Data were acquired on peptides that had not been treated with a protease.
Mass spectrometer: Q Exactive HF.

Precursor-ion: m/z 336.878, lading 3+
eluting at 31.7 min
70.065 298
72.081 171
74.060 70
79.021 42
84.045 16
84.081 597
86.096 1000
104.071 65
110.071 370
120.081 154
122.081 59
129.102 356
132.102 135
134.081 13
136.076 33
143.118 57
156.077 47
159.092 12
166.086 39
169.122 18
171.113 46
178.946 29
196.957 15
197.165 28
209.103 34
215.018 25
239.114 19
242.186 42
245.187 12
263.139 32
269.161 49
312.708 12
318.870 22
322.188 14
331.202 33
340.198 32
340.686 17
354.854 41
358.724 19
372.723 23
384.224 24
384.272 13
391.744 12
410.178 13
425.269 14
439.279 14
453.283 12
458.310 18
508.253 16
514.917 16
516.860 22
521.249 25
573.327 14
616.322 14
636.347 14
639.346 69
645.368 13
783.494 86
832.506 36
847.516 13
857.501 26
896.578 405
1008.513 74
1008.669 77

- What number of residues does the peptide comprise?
  Residue count: 9.

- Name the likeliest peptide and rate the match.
  1. KLKGEIAHL (almost certain, 99%)

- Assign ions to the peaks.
  84.05 → E-H2O immonium
84.08 → K-NH3 immonium
86.10 → L/I immonium
110.07 → H immonium
132.10 → y1
242.19 → b2
269.16 → y2
322.19 → y3-H2O
331.20 → precursor-NH3+++
340.20 → y3
384.22 → y7++
453.28 → y4
639.35 → y6